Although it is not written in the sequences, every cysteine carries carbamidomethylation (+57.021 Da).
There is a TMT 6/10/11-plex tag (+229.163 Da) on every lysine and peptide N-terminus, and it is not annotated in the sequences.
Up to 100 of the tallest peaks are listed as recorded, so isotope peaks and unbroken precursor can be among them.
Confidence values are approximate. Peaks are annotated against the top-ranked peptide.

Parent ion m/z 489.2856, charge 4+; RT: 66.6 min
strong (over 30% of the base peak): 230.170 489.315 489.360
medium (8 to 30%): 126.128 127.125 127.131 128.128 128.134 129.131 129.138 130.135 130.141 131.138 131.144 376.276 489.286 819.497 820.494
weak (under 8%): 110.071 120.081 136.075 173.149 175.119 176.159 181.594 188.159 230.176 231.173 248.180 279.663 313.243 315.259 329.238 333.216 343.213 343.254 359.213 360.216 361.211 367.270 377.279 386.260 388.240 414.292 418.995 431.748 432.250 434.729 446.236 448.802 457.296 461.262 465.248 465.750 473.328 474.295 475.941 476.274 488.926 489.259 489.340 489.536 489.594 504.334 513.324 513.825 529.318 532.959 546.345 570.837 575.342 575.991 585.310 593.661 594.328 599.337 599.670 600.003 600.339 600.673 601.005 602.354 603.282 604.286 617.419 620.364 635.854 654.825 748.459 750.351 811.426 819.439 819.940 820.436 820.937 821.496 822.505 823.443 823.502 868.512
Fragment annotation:
y1 +K	376.276
y2^2 +K	367.270
y3^2 +Y	448.802
y4^2 +E	513.324
y5^2 +D	570.837
y7^3 +RE	475.941
b1 +I	343.254
b2 +A	414.292
b3 +D	529.318
b4^2 +R	343.213
b6^2 +ED	465.248
a1	315.259
p^4	489.286
Y immonium	136.075
whole tag	230.170
reporter	126.128
reporter	127.125
reporter	127.131
reporter	128.128
reporter	128.134
reporter	129.131
reporter	129.138
reporter	130.135
reporter	130.141
reporter	131.138
reporter	131.144
whole tag+i	231.173
y1+i	377.279
b6^2+i	465.750
y4^2+i	513.825
Candidate: IADREDEYKK
ID confidence: near certain
Elemental formula: C78[13C]12H147N18[15N]3O26
Calculated mass: 1953.1140 Da
Precursor mass error: -0.3 ppm
Share of listed intensity explained: 48%
Bonds covered: 9 of 9
Protein: Splicing factor 3B subunit 1 (SF3B1, A0A0B8RVI6)
Protein positions: 112-121
Precursor neutral mass: 1953.113 Da
Order taken from the database: none

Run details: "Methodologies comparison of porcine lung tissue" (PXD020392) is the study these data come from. Sample species: Sus scrofa domesticus. Experimental condition: material: lung tissue; tmt mix: control and hydrogen sulfide inhalation lung samples; fraction: fraction 4. Digestion of the proteins employed trypsin. Acquisition details: instrument Orbitrap Fusion Lumos, fragmentation HCD.